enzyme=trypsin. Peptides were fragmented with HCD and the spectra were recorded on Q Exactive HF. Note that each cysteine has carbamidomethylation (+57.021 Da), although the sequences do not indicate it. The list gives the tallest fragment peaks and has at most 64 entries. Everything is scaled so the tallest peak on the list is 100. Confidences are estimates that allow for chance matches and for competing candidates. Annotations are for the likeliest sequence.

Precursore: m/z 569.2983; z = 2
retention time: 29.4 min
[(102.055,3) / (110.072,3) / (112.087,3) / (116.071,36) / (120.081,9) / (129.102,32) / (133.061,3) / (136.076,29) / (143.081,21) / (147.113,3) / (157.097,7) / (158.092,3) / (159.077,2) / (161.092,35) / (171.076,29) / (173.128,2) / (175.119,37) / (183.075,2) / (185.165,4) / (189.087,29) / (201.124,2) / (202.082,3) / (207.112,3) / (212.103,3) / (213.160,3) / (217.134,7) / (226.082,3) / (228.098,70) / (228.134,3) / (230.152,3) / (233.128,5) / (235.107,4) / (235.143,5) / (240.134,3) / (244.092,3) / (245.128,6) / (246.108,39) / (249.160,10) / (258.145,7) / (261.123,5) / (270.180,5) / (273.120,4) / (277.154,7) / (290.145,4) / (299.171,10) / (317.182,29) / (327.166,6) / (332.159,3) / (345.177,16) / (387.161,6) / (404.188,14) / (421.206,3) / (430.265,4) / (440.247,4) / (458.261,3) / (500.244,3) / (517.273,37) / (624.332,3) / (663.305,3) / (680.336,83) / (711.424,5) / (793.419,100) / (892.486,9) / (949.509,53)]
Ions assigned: 112.087 [imm. R-NH3]; 129.102 [GV-CO internal]; 136.076 [imm. Y]; 157.097 [GV internal]; 158.092 [y1-NH3+]; 159.077 [TG internal]; 161.092 [a2+]; 171.076 [b2-H2O+]; 175.119 [y1+]; 185.165 [VL-CO internal]; 189.087 [b2+]; 213.160 [VL internal]; 228.098 [b3-H2O+]; 228.134 [LN internal]; 240.134 [TGV-H2O internal]; 246.108 [b3+]; 249.160 [LY-CO internal]; 258.145 [TGV internal]; 270.180 [GVL internal]; 273.120 [y2-NH3+]; 277.154 [LY internal]; 290.145 [y2+]; 317.182 [a4+]; 327.166 [b4-H2O+]; 332.159 [y5-NH3++]; 345.177 [b4+]; 387.161 [y3-NH3+]; 404.188 [y3+]; 430.265 [a5+]; 440.247 [b5-H2O+]; 458.261 [b5+]; 500.244 [y4-NH3+]; 517.273 [y4+]; 663.305 [y5-NH3+]; 680.336 [y5+]; 793.419 [y6+]; 892.486 [y7+]; 949.509 [y8+]
Possible identities:
* STGVLYLNDR (99%)
PTMs: none; Molecular formula: C49H80N14O17; Monoisotopic mass: 1136.5826 Da; Bonds covered: 8 of 9; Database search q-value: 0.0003; Measured neutral mass: 1136.582 Da